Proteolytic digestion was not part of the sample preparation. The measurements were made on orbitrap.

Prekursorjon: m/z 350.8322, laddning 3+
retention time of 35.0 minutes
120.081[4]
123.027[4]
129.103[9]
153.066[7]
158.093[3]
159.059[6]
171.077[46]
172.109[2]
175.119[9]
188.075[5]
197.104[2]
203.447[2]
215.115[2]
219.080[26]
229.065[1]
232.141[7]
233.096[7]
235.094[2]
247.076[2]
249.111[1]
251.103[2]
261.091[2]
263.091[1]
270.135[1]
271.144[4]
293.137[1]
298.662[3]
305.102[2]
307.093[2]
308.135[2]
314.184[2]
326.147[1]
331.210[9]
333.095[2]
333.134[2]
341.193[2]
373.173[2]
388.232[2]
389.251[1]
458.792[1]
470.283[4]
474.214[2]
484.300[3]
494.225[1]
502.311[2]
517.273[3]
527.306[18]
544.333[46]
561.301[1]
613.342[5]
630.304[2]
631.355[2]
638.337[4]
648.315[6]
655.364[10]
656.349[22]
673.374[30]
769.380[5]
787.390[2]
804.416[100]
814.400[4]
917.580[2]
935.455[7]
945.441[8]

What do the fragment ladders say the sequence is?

The precursor ion at m/z 350.8322 carries charge 3+, so its neutral mass is 1049.475 Da.

The y series is read from the C-terminus and starts from water plus a proton (19.018):
y1 175.119: +156.101 = R
y2 232.141: +57.022 = G
y3 331.210: +99.069 = V
y5 544.333: +213.123 = a gap that could be G + R, or N + V
y6 673.374: +129.041 = E
y7 804.416: +131.042 = M
y8 935.455: +131.039 = M
Remainder from the last y ion to MH+: 115.03 = D

Together the steps give DMME<gap 213.123>VGR, with each open stretch written as its mass.

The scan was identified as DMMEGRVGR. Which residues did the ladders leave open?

213.123 = GR (calculated 213.123)
The whole peptide comes to 1049.475 Da, against 1049.475 measured.

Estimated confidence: 0.99
Annotation: [(804.42, "y7"), (544.33, "y5"), (673.37, "y6"), (219.08, "a2"), (656.35, "y6-NH3"), (527.31, "y5-NH3"), (655.36, "y6-H2O"), (175.12, "y1"), (331.21, "y3"), (233.10, "internal ME-CO"), (935.46, "y8"), (232.14, "y2"), (470.28, "y4-NH3"), (158.09, "y1-NH3"), (261.09, "internal ME"), (247.08, "b2"), (215.12, "y2-NH3"), (474.21, "internal MEGR"), (787.39, "y7-NH3"), (235.09, "internal MM-CO"), (314.18, "y3-NH3"), (263.09, "internal MM"), (229.07, "b2-H2O")]